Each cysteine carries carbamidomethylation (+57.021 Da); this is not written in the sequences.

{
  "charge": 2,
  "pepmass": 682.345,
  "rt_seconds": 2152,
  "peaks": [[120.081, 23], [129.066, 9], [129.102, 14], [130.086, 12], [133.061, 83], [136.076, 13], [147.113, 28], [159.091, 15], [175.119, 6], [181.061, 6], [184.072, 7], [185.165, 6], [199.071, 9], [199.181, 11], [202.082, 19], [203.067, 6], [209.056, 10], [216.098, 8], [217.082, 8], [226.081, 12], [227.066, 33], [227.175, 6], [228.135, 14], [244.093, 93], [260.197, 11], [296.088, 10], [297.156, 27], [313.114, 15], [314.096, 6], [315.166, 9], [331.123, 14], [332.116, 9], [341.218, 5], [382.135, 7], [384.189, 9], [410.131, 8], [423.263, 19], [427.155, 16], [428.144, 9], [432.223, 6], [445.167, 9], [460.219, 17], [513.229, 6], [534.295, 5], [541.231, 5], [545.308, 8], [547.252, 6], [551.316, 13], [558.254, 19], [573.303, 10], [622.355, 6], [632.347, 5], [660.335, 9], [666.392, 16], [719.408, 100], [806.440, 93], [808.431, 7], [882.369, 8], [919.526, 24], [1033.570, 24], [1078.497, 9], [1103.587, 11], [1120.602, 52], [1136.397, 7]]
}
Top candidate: DQSNLSPAQYLK 0.99
PTMs: none; Molecular formula: C59H94N16O21; Monoisotopic mass: 1362.6779 Da; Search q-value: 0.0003; Taxon: Escherichia coli; Neutral mass: 1362.675 Da; Residues whose order the peaks leave open: D1-Q2
Assignments: 129.102 y1-18, 130.086 y1-17, 136.076 imm(Y), 147.113 y1, 184.072 internal SN-18, 202.082 internal SN, 216.098 a2, 226.081 b2-18, 227.066 b2-17, 228.135 internal NL, 244.093 b2, 260.197 y2, 297.156 internal PAQ, 313.114 b3-18, 314.096 b3-17, 315.166 internal SNL, 331.123 b3, 384.189 internal SPAQ, 423.263 y3, 427.155 b4-18, 428.144 b4-17, 445.167 b4, 460.219 internal PAQY, 534.295 y4-17, 541.231 b5-17, 551.316 y4, 558.254 b5, 573.303 internal PAQYL, 622.355 y5, 719.408 y6, 806.440 y7, 919.526 y8, 1033.570 y9, 1120.602 y10

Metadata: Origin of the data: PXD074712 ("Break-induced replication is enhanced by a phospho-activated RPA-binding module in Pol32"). The study covers Escherichia coli and Saccharomyces cerevisiae. Sample conditions: material: recombinant Trx-Pol32 RBM (aa 248-264) fusion protein expressed in E. coli; treatment: in vitro kinase reaction with TAP-tagged Cdc7. Digestion was done with trypsin. Instrument: Orbitrap Exploris 480 (fragmentation by HCD).